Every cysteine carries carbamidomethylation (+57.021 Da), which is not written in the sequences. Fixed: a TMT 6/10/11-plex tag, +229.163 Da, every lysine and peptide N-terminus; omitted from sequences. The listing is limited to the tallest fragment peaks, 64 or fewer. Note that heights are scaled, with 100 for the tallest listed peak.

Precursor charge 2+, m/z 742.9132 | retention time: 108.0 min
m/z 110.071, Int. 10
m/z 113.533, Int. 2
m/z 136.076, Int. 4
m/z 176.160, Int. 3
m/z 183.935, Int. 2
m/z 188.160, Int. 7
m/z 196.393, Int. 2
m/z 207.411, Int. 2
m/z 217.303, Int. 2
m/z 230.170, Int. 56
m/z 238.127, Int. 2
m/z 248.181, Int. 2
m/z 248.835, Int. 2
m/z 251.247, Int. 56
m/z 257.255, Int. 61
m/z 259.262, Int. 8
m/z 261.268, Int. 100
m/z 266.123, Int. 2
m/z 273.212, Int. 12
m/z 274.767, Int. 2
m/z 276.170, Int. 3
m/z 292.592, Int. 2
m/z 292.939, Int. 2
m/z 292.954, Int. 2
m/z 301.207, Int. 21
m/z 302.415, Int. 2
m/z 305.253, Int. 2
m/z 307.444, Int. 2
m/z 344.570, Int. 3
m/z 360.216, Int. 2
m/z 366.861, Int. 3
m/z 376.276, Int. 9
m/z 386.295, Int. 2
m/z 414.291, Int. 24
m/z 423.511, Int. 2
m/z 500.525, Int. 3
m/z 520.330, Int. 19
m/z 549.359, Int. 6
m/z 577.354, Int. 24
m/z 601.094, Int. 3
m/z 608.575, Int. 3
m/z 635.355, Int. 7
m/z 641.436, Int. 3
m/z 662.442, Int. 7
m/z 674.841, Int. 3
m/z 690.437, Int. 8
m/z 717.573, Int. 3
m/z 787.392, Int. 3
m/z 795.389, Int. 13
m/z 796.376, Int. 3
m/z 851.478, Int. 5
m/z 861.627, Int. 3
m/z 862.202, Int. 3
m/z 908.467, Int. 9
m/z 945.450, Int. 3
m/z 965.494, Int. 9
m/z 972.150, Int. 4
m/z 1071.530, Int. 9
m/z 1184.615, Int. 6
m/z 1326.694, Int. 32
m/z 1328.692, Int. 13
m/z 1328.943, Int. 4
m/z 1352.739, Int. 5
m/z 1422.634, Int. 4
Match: ALYICDGSK [almost certain, 99%]
Formula: C60[13C]8H111N13[15N]2O19S; Calculated monoisotopic mass: 1483.8110 Da; Mass error: +0.5 ppm; Bond coverage: 7 of 8; Precursor neutral mass: 1483.812 Da
Peaks accounted for:
- immonium Y, 136.076
- intact tag, 230.170
- a1, 273.212
- b1, 301.207
- y1, 376.276
- a2, 386.295
- b2, 414.291
- y3, 520.330
- a3, 549.359
- b3, 577.354
- y4, 635.355
- a4, 662.442
- b4, 690.437
- y5, 795.389
- y6, 908.467
- b6, 965.494
- y7, 1071.530
- y8, 1184.615

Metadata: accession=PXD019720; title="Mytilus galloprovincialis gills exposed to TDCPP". The analysed material came from Mytilus galloprovincialis. The sample: run type: fraction series; material: gills; mixed conditions: control, solvent control (acetone) and TDCPP 10 µg/L at 7 and 28 days; extract: high pH reversed-phase peptide fraction; fraction: fraction 5. The protease used was trypsin. Recorded on LTQ Orbitrap Elite.